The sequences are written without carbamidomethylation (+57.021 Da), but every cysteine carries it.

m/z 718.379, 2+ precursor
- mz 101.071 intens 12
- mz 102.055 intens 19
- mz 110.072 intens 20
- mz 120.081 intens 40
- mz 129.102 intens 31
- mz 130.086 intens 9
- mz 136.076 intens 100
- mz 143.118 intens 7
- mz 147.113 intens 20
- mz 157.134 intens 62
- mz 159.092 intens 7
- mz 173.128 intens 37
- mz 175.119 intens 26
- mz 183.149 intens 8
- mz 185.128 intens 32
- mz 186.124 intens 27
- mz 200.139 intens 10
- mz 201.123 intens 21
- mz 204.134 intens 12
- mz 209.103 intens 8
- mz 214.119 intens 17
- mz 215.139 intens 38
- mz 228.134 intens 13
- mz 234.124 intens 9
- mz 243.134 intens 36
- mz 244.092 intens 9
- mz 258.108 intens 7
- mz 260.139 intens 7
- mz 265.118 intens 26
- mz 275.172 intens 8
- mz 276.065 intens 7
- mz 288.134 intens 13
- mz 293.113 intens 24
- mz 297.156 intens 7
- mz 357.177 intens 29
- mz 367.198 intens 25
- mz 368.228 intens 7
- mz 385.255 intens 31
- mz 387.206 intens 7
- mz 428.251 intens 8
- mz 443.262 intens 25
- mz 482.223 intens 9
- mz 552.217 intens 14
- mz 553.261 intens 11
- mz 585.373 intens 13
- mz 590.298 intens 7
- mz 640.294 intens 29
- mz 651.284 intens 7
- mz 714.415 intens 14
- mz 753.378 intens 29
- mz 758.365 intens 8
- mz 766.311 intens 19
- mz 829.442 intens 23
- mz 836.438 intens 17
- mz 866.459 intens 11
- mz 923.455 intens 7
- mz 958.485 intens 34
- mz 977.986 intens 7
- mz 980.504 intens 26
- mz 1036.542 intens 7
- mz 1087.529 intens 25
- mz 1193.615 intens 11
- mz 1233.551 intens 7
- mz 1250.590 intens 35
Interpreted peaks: 147.113 y1, 204.134 y2, 367.198 y3, 482.223 y4, 553.261 y5, 640.294 y6, 753.378 y7, 866.459 y8, 980.504 y9, 1193.615 y11, 243.134 b2, 357.177 b3, 129.102 y1-H2O, 130.086 y1-NH3, 186.124 y2-H2O, 215.139 a2, 428.251 NIIS internal, 102.055 imm. E, 136.076 imm. Y
First choice: LENVNIISADYGK
Chance of being right: 99%
Could also be: nothing close
Modified residues: none | Calculated mass: 1434.7355 Da | Cleavages seen: 11 of 12 | Organism: Acetivibrio thermocellus | Neutral mass: 1434.743 Da | Order not shown by the fragments: L1-E2

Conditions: Sample details: organism: SEM1b microbial consortium (Ruminiclostridium thermocellum, Coprothermobacter proteolyticus, Methanothermobacter thermautotrophicus and others); material: cells from culture; medium: spruce cellulose medium; time: 38 h. The proteins underwent trypsin digestion. The peptide ions were fragmented by HCD; the mass spectrometer was Q Exactive.